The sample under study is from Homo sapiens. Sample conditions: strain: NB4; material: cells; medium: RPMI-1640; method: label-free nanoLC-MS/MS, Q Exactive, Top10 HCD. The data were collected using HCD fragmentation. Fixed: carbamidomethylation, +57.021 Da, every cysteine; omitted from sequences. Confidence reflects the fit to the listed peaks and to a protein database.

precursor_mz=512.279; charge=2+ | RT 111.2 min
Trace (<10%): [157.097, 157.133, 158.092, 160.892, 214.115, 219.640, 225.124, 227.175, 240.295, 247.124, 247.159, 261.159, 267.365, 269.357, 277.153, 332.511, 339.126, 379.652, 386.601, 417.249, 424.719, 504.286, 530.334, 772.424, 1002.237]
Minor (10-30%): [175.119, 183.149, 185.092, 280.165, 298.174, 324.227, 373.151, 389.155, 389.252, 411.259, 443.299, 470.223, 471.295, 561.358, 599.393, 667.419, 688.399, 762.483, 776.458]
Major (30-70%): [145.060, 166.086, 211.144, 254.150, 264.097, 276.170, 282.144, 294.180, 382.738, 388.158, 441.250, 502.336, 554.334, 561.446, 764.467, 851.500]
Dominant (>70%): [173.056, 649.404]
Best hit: (carb)-ESPLLFKF [99%]
Theoretical neutral mass: 1022.5437 Da
Matched intensity: 53%
Bonds covered: 7 of 7
Residues whose order the peaks leave open: none
Peak labels: 166.086 y1; 294.180 y2; 441.250 y3; 554.334 y4; 667.419 y5; 764.467 y6; 382.738 y6++; 851.500 y7; 173.056 b1; 470.223 b4; 276.170 y2-H2O; 277.153 y2-NH3; 417.249 y7-H2O++; 339.126 b3-H2O; 145.060 a1; 280.165 internal-SPL-H2O; 298.174 internal-SPL; 324.227 internal-PLL; 389.252 internal-LFK; 411.259 internal-SPLL; 471.295 internal-PLLF; 502.336 internal-LLFK; 599.393 internal-PLLFK